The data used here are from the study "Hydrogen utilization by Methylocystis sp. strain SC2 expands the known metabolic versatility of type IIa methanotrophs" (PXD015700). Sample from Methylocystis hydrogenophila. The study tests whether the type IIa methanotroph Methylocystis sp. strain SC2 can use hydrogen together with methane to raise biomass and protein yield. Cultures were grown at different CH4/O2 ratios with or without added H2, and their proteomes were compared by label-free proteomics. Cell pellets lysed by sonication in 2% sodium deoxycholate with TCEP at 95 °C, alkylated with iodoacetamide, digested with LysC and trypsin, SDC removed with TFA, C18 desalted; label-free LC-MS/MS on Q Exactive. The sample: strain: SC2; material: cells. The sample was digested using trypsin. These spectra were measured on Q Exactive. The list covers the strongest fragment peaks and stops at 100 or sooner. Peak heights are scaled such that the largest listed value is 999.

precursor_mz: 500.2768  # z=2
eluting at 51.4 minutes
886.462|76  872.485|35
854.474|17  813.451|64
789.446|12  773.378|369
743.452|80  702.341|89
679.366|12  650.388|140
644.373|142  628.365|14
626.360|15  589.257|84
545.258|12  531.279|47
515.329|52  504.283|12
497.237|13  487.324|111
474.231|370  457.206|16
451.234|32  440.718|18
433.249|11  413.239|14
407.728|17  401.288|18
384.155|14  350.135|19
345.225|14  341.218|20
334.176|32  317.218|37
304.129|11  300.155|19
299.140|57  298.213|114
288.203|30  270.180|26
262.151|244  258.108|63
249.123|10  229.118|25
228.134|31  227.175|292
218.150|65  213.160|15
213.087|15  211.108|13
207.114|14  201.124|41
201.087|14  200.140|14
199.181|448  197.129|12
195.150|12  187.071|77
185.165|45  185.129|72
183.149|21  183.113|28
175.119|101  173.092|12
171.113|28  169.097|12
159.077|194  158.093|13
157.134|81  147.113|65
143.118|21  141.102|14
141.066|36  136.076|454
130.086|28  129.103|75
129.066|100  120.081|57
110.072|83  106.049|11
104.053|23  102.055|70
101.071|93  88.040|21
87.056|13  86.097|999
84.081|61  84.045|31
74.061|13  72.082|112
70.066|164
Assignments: imm(P) at 70.066; imm(L/I) at 86.097; imm(D) at 88.040; int. LA-CO at 157.134; y1-NH3 at 158.093; y1 at 175.119; int. LA at 185.129; a2 at 199.181; int. LD-CO at 201.124; int. DP at 213.087; b2 at 227.175; int. LD at 229.118; y2 at 262.151; b3 at 298.213; int. ALD at 300.155; int. LALD at 413.239; y4-NH3 at 457.206; y4 at 474.231; y5 at 589.257; y6 at 702.341; y7 at 773.378; y8 at 886.462
Potential peptides: {"ILALDPDSR": "99%"}
Calculated monoisotopic mass: 998.5397 Da
Precursor error: -0.6 ppm
Explained intensity: 54%
Precursor neutral mass: 998.539 Da
Stretches of unproven order: P6-D7
Probably mixed in: DAYYGLVAK/2 at m/z 500.26, with y1 at 147.113; b2 at 187.071; y2 at 218.150; y3 at 317.218; b3 at 350.135; y5 at 487.324; y6 at 650.388; y7 at 813.451